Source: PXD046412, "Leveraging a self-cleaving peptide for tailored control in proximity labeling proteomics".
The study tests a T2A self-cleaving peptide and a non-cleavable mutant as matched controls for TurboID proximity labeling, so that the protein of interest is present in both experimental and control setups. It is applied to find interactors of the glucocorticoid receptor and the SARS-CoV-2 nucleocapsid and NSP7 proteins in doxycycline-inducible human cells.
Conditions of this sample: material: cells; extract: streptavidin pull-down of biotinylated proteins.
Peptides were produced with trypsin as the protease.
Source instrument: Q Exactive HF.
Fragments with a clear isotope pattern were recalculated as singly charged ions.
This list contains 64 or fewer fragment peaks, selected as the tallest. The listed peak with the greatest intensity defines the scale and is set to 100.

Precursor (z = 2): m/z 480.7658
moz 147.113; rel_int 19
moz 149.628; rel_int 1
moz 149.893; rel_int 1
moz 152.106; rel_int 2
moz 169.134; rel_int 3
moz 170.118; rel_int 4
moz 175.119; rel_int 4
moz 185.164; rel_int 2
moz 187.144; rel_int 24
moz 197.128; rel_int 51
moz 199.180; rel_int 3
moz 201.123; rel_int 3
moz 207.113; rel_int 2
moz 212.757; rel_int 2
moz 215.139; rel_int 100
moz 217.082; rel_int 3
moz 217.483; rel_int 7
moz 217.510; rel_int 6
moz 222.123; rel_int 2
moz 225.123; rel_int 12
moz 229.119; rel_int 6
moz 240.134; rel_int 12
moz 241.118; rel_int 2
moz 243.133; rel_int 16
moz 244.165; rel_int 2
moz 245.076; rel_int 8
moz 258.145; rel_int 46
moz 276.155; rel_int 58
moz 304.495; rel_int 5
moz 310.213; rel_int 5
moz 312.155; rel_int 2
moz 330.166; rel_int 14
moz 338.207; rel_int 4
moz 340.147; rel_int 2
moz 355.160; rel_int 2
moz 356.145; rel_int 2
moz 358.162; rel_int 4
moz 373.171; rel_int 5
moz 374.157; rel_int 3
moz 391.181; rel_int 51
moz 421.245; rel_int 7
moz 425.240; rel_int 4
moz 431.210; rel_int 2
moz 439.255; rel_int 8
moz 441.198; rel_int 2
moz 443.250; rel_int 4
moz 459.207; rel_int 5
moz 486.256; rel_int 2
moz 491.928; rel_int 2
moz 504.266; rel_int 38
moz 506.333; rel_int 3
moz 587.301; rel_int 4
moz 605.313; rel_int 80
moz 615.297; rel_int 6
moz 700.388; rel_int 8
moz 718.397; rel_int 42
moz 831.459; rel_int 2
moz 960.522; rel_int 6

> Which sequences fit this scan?
ELLTLDEK
Estimated confidence: 99%

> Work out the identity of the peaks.
| m/z | ion |
|---|---|
| 147.113 | y1 |
| 201.123 | LD-CO internal |
| 215.139 | a2 |
| 217.082 | DE-CO internal |
| 225.123 | b2-H2O |
| 229.119 | LD internal |
| 243.133 | b2 |
| 245.076 | DE internal |
| 258.145 | y2-H2O |
| 276.155 | y2 |
| 312.155 | TLD-H2O internal |
| 330.166 | TLD internal |
| 338.207 | b3-H2O |
| 340.147 | LDE-H2O internal |
| 358.162 | LDE internal |
| 373.171 | y3-H2O |
| 374.157 | y3-NH3 |
| 391.181 | y3 |
| 439.255 | b4-H2O |
| 443.250 | LTLD internal |
| 459.207 | TLDE internal |
| 486.256 | y4-H2O |
| 504.266 | y4 |
| 587.301 | y5-H2O |
| 605.313 | y5 |
| 700.388 | y6-H2O |
| 718.397 | y6 |
| 960.522 | p |

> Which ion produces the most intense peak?
The annotation at m/z 215.139 is a2, which stands for the first 2 residues (EL), charge 1+, minus CO.

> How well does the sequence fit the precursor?
Against the calculated m/z of 480.7660, the error is -0.5 ppm.

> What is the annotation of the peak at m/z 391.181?
Peak m/z 391.181 -> y3: the last 3 residues (DEK), charge 1+.

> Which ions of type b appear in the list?
b2.